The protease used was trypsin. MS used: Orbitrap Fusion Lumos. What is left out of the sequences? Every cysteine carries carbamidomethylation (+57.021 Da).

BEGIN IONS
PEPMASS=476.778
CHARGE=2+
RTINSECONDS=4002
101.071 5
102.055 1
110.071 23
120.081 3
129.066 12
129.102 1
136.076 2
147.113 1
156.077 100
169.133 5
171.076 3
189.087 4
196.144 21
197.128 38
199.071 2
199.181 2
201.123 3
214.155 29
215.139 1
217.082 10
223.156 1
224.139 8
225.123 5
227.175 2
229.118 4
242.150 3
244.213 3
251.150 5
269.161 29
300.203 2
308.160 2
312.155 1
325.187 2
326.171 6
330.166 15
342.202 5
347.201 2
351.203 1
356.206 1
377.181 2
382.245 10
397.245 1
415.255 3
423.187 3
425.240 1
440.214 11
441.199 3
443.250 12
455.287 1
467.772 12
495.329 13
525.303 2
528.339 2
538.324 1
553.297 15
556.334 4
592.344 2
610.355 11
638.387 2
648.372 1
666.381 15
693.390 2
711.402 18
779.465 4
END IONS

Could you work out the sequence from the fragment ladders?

From precursor m/z 476.778 and charge 2+, the neutral mass comes to 951.541 Da.

Reading from the C-terminal end, the y series starts at water plus a proton (19.018):
y1 156.077: +137.059 = H
y2 269.161: +113.084 = L/I
y3 382.245: +113.084 = L/I
y4 495.329: +113.084 = L/I
y5 610.355: +115.026 = D
y6 711.402: +101.047 = T
From: last y ion; to: whole peptide (MH+); difference: 241.15 = a mass that would fit L/I + Q

The steps fix [241.15]TDLLLH, where a mass stands for residues that they leave open. Leu and Ile weigh the same, so both are written L.

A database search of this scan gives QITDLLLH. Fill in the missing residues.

241.15 Da is QI, whose residues add up to 241.143.
Calculated mass 951.539 Da; observed 951.541 Da.

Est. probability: 99%
Fragment assignments: y1+ 156.08, int(IT-H2O) 197.13, y2+ 269.16, a2+ 214.16, Imm-H 110.07, y6+ 711.40, b5-H2O+ 553.30, int(ITD) 330.17, b6-H2O+ 666.38, y4+ 495.33, precursor-H2O++ 467.77, int(ITDL) 443.25, b4-H2O+ 440.21, y5+ 610.36, y3+ 382.25, int(TD) 217.08, b2-H2O+ 224.14, b3-NH3+ 326.17, b2-NH3+ 225.12, a1+ 101.07, y2-H2O+ 251.15, int(DLL) 342.20, b7-H2O+ 779.47, int(TD-CO) 189.09, int(DL) 229.12, b2+ 242.15, b4-NH3+ 441.20, int(DL-CO) 201.12, int(LL) 227.18, y6-H2O+ 693.39, int(TD-H2O) 199.07, y6-H2O++ 347.20, b3-H2O+ 325.19, y5-H2O+ 592.34, int(LL-CO) 199.18, int(IT) 215.14, y6++ 356.21, int(ITD-H2O) 312.16, int(DLLL) 455.29